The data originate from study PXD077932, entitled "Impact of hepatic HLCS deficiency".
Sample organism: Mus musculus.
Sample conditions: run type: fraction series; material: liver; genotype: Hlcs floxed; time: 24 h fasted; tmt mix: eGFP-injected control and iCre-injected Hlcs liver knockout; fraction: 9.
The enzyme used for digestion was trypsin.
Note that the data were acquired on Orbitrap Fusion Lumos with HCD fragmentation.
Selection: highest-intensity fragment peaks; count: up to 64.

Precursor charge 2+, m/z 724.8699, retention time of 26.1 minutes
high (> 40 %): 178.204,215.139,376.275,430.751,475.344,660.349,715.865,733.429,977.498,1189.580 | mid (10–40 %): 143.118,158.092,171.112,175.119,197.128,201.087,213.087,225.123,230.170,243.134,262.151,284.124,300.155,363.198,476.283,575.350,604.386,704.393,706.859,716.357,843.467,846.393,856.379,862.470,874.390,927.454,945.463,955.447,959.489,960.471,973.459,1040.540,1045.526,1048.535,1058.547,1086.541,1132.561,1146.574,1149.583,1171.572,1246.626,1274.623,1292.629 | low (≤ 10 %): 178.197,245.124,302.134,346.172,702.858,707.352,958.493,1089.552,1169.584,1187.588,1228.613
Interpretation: EIGSSDREVLTSR (99%)
Mods: none | Elemental formula: C58H101N19O24 | Mass error: -1.0 ppm | Matched intensity: 57% | Bonds covered: 10 of 12 | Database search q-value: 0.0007 | Taxon: Mus musculus | Precursor neutral mass: 1447.725 Da | Order not fixed by the main ion series: S4-D6
Peak labels: 175.119 = y1 | 262.151 = y2 | 363.198 = y3 | 476.283 = y4 | 575.350 = y5 | 704.393 = y6 | 430.751 = y7^2 | 1149.583 = y10 | 660.349 = y12^2 | 243.134 = b2 | 300.155 = b3 | 874.390 = b8 | 973.459 = b9 | 1086.541 = b10 | 1187.588 = b11 | 1274.623 = b12 | 158.092 = y1-NH3 | 245.124 = y2-NH3 | 346.172 = y3-NH3 | 843.467 = y7-NH3 | 958.493 = y8-NH3 | 1045.526 = y9-NH3 | 1132.561 = y10-NH3 | 1189.580 = y11-NH3 | 225.123 = b2-H2O | 856.379 = b8-H2O | 955.447 = b9-H2O | 1169.584 = b11-H2O | 215.139 = a2 | 846.393 = a8 | 945.463 = a9 | 1058.547 = a10 | 1246.626 = a12 | 715.865 = p-H2O^2 | 716.357 = p-NH3^2 | 143.118 = internal IG-CO | 171.112 = internal IG